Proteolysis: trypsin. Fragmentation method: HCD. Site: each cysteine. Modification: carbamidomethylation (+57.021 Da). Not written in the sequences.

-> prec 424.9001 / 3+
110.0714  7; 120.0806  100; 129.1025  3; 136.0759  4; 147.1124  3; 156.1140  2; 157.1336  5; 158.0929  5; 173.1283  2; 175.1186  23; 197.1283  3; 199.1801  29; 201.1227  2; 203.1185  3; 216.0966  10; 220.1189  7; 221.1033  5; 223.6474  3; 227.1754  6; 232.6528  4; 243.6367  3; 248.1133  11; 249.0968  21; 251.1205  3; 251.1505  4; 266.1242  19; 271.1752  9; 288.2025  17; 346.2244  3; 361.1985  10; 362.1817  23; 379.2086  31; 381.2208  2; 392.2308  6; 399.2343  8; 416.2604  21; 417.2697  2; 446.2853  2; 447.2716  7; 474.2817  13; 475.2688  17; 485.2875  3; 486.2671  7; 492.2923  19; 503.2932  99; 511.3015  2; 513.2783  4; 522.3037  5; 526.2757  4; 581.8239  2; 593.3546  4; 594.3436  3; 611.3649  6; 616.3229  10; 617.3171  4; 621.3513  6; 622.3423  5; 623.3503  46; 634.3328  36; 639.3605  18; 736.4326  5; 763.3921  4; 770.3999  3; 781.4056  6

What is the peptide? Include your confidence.
QHLLFMSQIR
Estimated confidence: very high, 99%

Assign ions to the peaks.
120.0806,F immonium
503.2932,y4
634.3328,y5
379.2086,b3
199.1801,int LL-CO
175.1186,y1
362.1817,b3-NH3
249.0968,b2-NH3
416.2604,y3
266.1242,b2
492.2923,b4
639.3605,b5
475.2688,b4-NH3
288.2025,y2
474.2817,b4-H2O
248.1133,b2-H2O
361.1985,b3-H2O
616.3229,y5-H2O
216.0966,int SQ
271.1752,y2-NH3
399.2343,y3-NH3
110.0714,H immonium
486.2671,y4-NH3
621.3513,b5-H2O
227.1754,int LL
611.3649,a5
781.4056,y6
158.0929,y1-NH3
251.1505,int HL
763.3921,y6-H2O
485.2875,y4-H2O
243.6367,y4-NH3 2+
770.3999,b6
511.3015,int HLLF

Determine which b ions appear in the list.
b2, b3, b4, b5 and b6.

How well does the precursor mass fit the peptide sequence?
m/z calculated: 424.9009. Resulting error: -1.9 ppm.

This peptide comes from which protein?
Kinesin light chain 2 (KLC2, Q9H0B6, Homo sapiens), residues 135 to 144; the same sequence is also encoded elsewhere (other genes: 1).

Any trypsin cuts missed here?
Missed cleavages: none.